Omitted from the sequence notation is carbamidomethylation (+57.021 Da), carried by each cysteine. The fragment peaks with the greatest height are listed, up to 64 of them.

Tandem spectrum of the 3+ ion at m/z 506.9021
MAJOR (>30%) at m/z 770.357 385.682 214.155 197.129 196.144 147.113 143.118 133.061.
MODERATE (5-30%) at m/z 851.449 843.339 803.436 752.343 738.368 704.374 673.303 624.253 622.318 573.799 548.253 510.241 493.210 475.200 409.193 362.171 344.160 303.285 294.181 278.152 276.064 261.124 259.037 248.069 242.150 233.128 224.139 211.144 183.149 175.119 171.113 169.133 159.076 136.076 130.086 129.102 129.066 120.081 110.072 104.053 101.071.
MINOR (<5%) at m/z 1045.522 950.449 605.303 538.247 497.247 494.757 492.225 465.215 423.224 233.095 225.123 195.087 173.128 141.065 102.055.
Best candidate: DCPTGHLTVDEFK (highly likely, 90%)
Formula: C65H99N17O23S
Calculated monoisotopic mass: 1517.6820 Da
Protein match: Hippocalcin-like protein 1 (HPCAL1, P37235)
Protein's organism: Homo sapiens
What each peak is: 147.11 = y1, 129.10 = y1-18, 120.08 = imm F, 130.09 = y1-17, 294.18 = y2, 738.37 = y6, 110.07 = imm H, 622.32 = y11^2, 276.06 = b2, 248.07 = a2, 851.45 = y7, 494.76 = y8^2, 102.06 = imm E, 1045.52 = y9, 423.22 = y3, 538.25 = y4
Further peaks fit a co-eluting peptide: QIPYTMMK, charge 2, m/z 506.25; its peaks: 242.15 = b2, 278.15 = y2, 409.19 = y3, 510.24 = y4, 673.30 = y5, 770.36 = y6

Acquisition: The material is from Homo sapiens. Non-targeted proteomics of post-mortem brain tissue from Parkinson's disease patients with a GBA1 mutation, idiopathic Parkinson's disease patients and matched controls. The study asks how protein levels and pathways differ between these groups across five brain regions. Sample conditions: material: brain tissue; clinical group: idiopathic Parkinson's disease. Protein digestion was performed with trypsin. Fragmentation: HCD; instrument: Q Exactive HF.